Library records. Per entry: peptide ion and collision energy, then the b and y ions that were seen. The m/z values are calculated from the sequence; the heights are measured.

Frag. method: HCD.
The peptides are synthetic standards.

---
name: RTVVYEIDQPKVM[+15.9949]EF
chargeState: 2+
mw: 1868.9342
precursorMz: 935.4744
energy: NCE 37
mzs: [166.09, 258.16, 295.13, 357.22, 442.16, 456.29, 601.31, 619.36, 714.90, 748.40, 766.38, 861.48, 976.51, 1104.57, 1201.62, 1329.72]
intensities: [8, 2, 2, 3, 4, 11, 3, 9, 18, 36, 6, 12, 100, 61, 2, 9]
ion: ["y1", "b2", "y2", "b3", "y3", "b4", "b10^2", "b5", "b12^2", "b6", "y6", "b7", "b8", "b9", "b10", "b11"]

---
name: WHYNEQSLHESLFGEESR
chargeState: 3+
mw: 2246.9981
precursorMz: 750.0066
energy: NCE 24
mzs: [175.12, 262.15, 324.15, 391.19, 473.20, 487.21, 577.26, 595.78, 598.27, 662.79, 695.83, 706.30, 724.33, 730.29, 759.86, 762.85, 824.38, 836.38, 837.41, 858.35, 864.89, 881.41, 924.44, 929.41, 945.38, 962.94, 993.93, 1031.47, 1037.45, 1053.48, 1058.47, 1190.54, 1390.66]
intensities: [4, 12, 57, 3, 2, 7, 17, 15, 15, 14, 3, 8, 20, 2, 4, 7, 3, 6, 6, 1, 1, 19, 18, 3, 3, 100, 7, 8, 2, 16, 7, 7, 2]
ion: ["y1", "y2", "b2", "y3", "b7^2", "b3", "y5", "y10^2", "b9^2", "b10^2", "y12^2", "b11^2", "y6", "b5", "y13^2", "b12^2", "y14^2", "b13^2", "y7", "b6", "b14^2", "y15^2", "y8", "b15^2", "b7", "y16^2", "b16^2", "y17^2", "b17^2", "y9", "b8", "y10", "y12"]

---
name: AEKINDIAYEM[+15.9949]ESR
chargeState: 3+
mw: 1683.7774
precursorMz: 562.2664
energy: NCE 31
mzs: [175.12, 201.09, 262.15, 269.62, 329.18, 334.14, 336.17, 391.19, 392.71, 415.67, 442.27, 451.19, 509.76, 538.23, 667.27, 671.34, 784.42, 807.38, 830.33, 855.46, 901.37, 1014.46, 1018.52, 1147.56]
intensities: [6, 8, 20, 2, 5, 3, 17, 16, 3, 25, 11, 4, 1, 40, 57, 100, 19, 1, 60, 21, 42, 1, 2, 1]
ion: ["y1", "b2", "y2", "y4^2", "b3", "y5^2", "b6^2", "y3", "b7^2", "y6^2", "b4", "y7^2", "b9^2", "y4", "y5", "b6", "b7", "y13^2", "y6", "b8", "y7", "y8", "b9", "b10"]

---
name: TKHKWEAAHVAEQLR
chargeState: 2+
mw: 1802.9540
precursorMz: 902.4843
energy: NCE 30
mzs: [175.12, 230.15, 367.21, 416.26, 495.30, 545.30, 616.34, 681.38, 715.41, 719.38, 787.91, 851.96, 852.47, 881.46, 923.51, 952.50, 994.54, 1123.59, 1309.66, 1437.76]
intensities: [12, 13, 16, 7, 22, 6, 16, 9, 17, 30, 100, 7, 27, 10, 25, 11, 34, 44, 94, 28]
ion: ["y1", "b2", "b3", "y3", "b4", "y4", "y5", "b5", "y6", "y12^2", "y13^2", "y14^2", "y7", "b7", "y8", "b8", "y9", "y10", "y11", "y12"]

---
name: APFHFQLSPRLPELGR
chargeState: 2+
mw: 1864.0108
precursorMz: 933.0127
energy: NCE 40
mzs: [169.10, 175.12, 232.14, 316.17, 345.22, 453.22, 474.27, 571.32, 600.29, 633.37, 684.40, 706.90, 728.35, 775.43, 841.44, 848.97, 897.49, 928.47, 937.56, 1024.59, 1137.67, 1181.62, 1265.73, 1412.80, 1520.80]
intensities: [44, 100, 21, 9, 83, 53, 5, 58, 31, 7, 29, 13, 24, 34, 16, 10, 22, 15, 11, 8, 4, 8, 6, 8, 10]
ion: ["b2", "y1", "y2", "b3", "y3", "b4", "y4", "y5", "b5", "y11^2", "y6", "y12^2", "b6", "y13^2", "b7", "y14^2", "y15^2", "b8", "y8", "y9", "y10", "b10", "y11", "y12", "b13"]

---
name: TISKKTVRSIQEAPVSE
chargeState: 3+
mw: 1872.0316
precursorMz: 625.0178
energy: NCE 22
mzs: [148.06, 215.14, 235.09, 302.17, 334.16, 430.27, 431.21, 457.79, 502.25, 557.85, 558.36, 621.88, 631.29, 686.40, 721.92, 770.45, 819.98, 829.96, 863.50, 1114.69, 1442.83]
intensities: [21, 1, 69, 1, 1, 1, 12, 1, 1, 1, 1, 2, 1, 4, 46, 6, 100, 1, 24, 1, 1]
ion: ["y1", "b2", "y2", "b3", "y3", "b4", "y4", "b8^2", "y5", "b10^2", "b5", "b11^2", "y6", "b12^2", "b13^2", "b14^2", "b15^2", "y15^2", "b16^2", "b10", "b13"]

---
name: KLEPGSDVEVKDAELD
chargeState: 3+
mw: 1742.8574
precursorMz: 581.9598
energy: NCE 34
mzs: [134.04, 242.19, 247.13, 364.18, 371.23, 376.17, 413.72, 478.24, 527.77, 591.82, 612.34, 638.80, 649.34, 684.85, 687.33, 690.33, 727.36, 749.38, 789.40, 805.92, 826.43, 918.44, 955.47, 1054.54, 1182.64]
intensities: [100, 8, 34, 1, 44, 1, 1, 2, 1, 1, 3, 1, 9, 6, 1, 7, 30, 9, 6, 1, 10, 4, 12, 14, 1]
ion: ["y1", "b2", "y2", "b7^2", "b3", "y3", "b8^2", "b9^2", "b10^2", "b11^2", "b6", "y12^2", "b12^2", "b13^2", "y13^2", "y6", "b7", "b14^2", "y7", "b15^2", "b8", "y8", "b9", "b10", "b11"]

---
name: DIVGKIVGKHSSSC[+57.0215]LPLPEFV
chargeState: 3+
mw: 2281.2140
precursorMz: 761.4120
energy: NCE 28
mzs: [118.09, 229.12, 265.15, 328.19, 385.21, 491.25, 513.30, 626.39, 654.87, 701.39, 725.46, 734.88, 791.42, 839.95, 896.49, 945.02, 1009.54, 1083.07]
intensities: [13, 12, 30, 3, 1, 43, 3, 6, 3, 5, 6, 4, 38, 17, 100, 2, 41, 7]
ion: ["y1", "b2", "y2", "b3", "b4", "y4", "b5", "b6", "b13^2", "y6", "b7", "b14^2", "b15^2", "b16^2", "b17^2", "b18^2", "b19^2", "b20^2"]

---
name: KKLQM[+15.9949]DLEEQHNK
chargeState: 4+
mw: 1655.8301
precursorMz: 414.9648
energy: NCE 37
mzs: [129.10, 147.11, 185.64, 199.61, 257.20, 261.16, 263.64, 328.16, 370.28, 380.70, 392.68, 398.21, 449.22, 498.34, 506.74, 510.25, 526.27, 655.32, 760.40, 784.36, 897.44, 1002.53, 1012.47]
intensities: [100, 24, 1, 12, 6, 85, 3, 4, 6, 16, 7, 75, 10, 4, 6, 10, 16, 33, 6, 28, 4, 2, 4]
ion: ["b2^2", "y1", "b3^2", "y3^2", "b2", "y2", "y4^2", "y5^2", "b3", "b6^2", "y6^2", "y3", "y7^2", "b4", "y8^2", "y12^3", "y4", "y5", "b6", "y6", "y7", "b8", "y8"]

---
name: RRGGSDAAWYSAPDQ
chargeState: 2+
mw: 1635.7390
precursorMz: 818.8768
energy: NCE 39
mzs: [147.08, 262.10, 313.21, 350.68, 359.16, 386.20, 427.25, 430.19, 479.24, 514.28, 560.77, 604.28, 629.31, 639.80, 688.33, 700.35, 745.84, 771.39, 957.46, 1120.53, 1207.56, 1278.60]
intensities: [43, 52, 6, 9, 100, 31, 1, 13, 37, 6, 31, 31, 22, 12, 3, 4, 30, 19, 9, 4, 4, 4]
ion: ["y1", "y2", "b2", "b7^2", "y3", "b8^2", "b4", "y4", "b9^2", "b5", "b10^2", "b11^2", "b6", "b12^2", "b13^2", "b7", "b14^2", "b8", "b9", "b10", "b11", "b12"]

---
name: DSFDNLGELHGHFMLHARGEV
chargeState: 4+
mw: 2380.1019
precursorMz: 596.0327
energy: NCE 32
mzs: [118.09, 203.07, 334.68, 350.13, 391.22, 456.74, 460.25, 464.23, 465.16, 501.93, 530.27, 531.29, 544.94, 563.95, 598.80, 601.64, 627.31, 639.66, 668.35, 678.00, 695.84, 727.02, 752.39, 781.43, 816.91, 845.42, 901.96, 912.47, 958.98, 1016.49, 1059.54, 1196.60, 1253.62]
intensities: [23, 43, 23, 7, 10, 5, 7, 13, 3, 14, 10, 32, 3, 60, 11, 29, 41, 21, 38, 37, 44, 13, 31, 23, 14, 100, 21, 13, 11, 8, 10, 3, 7]
ion: ["y1", "b2", "y6^2", "b3", "y7^2", "y8^2", "y4", "y12^3", "b4", "y13^3", "y9^2", "y5", "y14^3", "y15^3", "y10^2", "y16^3", "y11^2", "y17^3", "y6", "y18^3", "y12^2", "y19^3", "y13^2", "y7", "y14^2", "y15^2", "y16^2", "y8", "y17^2", "y18^2", "y9", "y10", "y11"]

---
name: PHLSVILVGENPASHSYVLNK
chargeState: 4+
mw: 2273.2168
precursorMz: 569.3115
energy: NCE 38
mzs: [147.11, 235.12, 261.16, 348.20, 374.24, 435.24, 473.31, 474.25, 534.30, 558.30, 615.32, 636.37, 647.39, 708.35, 723.40, 760.47, 860.46, 947.49, 1018.53, 1115.58]
intensities: [54, 100, 58, 24, 24, 24, 9, 4, 78, 37, 15, 6, 98, 16, 14, 33, 12, 24, 5, 25]
ion: ["y1", "b2", "y2", "b3", "y3", "b4", "y4", "y8^2", "b5", "y10^2", "y11^2", "y5", "b6", "y13^2", "y6", "b7", "y7", "y8", "y9", "y10"]